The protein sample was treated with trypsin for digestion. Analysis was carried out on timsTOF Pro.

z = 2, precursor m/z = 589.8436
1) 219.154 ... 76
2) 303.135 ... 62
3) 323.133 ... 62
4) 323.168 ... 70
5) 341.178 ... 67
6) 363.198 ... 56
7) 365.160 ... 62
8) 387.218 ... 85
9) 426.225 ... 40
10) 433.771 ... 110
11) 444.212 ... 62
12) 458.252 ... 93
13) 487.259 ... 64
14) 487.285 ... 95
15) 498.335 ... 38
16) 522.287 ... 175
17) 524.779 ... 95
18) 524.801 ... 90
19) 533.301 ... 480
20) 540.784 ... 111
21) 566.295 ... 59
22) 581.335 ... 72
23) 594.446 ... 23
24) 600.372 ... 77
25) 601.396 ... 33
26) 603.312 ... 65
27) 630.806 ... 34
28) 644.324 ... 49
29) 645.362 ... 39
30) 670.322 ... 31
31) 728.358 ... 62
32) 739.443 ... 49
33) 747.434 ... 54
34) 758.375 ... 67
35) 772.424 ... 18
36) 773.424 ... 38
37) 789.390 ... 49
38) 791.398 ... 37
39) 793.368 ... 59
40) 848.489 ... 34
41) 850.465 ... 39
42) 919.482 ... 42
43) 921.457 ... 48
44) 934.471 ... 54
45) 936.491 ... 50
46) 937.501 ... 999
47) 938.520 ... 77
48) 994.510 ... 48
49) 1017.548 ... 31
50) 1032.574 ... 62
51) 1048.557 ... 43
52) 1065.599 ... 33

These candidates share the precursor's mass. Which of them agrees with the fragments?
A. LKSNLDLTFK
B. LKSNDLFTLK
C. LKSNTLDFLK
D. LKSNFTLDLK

Option C. Compare the matched b and y ions: 5 for A, 6 for B, 8 for C and 6 for D.

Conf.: very high, 99%
Matched peaks: int NTLD at 444.212 | y4 at 522.287 | y9-NH3^2 at 524.779 | y9^2 at 533.301 | prec-NH3^2 at 581.335 | b7 at 772.424 | y7 at 850.465 | b8 at 919.482 | y8 at 937.501 | b9 at 1032.574 | y9-NH3 at 1048.557 | y9 at 1065.599